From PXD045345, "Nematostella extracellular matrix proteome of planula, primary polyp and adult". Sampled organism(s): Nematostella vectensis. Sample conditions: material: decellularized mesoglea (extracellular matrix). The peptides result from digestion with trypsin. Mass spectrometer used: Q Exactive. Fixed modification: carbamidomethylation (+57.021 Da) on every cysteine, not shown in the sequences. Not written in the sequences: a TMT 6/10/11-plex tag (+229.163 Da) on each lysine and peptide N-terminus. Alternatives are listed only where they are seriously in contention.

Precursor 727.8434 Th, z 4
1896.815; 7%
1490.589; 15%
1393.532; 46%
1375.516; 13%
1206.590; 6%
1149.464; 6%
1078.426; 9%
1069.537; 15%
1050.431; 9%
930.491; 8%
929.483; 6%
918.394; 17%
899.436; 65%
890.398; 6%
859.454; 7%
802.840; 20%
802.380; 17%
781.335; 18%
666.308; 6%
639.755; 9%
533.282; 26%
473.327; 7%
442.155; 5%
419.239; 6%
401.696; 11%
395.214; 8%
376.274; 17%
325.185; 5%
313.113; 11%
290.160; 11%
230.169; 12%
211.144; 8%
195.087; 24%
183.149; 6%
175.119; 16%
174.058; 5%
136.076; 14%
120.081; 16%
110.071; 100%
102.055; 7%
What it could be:
1) FCEN[Deamidated]HCAEDPLVHGLPPGDNPFR [99%]
Mods: deamidation on N4 | Chemical formula: C124[13C]4H187N34[15N]O39S2 | Monoisotopic mass: 2907.3271 Da | Intensity explained: 80% | Backbone bonds with an ion: 16 of 22 | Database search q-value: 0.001 | Order not shown by the fragments: F1-E3, L11-V12, P17-D19, P21-F22
Assigned peaks: imm. E = 102.055; imm. H = 110.071; imm. F = 120.081; y1 = 175.119; PL-CO internal = 183.149; HG internal = 195.087; PL internal = 211.144; tag ion = 230.169; y7 2+ = 401.696; y3 = 419.239; y4 = 533.282; b8 2+ = 639.755; b3 = 666.308; b4 = 781.335; y7 = 802.380; a5 = 890.398; y8 = 899.436; b5 = 918.394; a6 = 1050.431; y10 = 1069.537; b6 = 1078.426; b7 = 1149.464; y11 = 1206.590; b9-H2O = 1375.516; b9 = 1393.532; b10 = 1490.589; b14 = 1896.815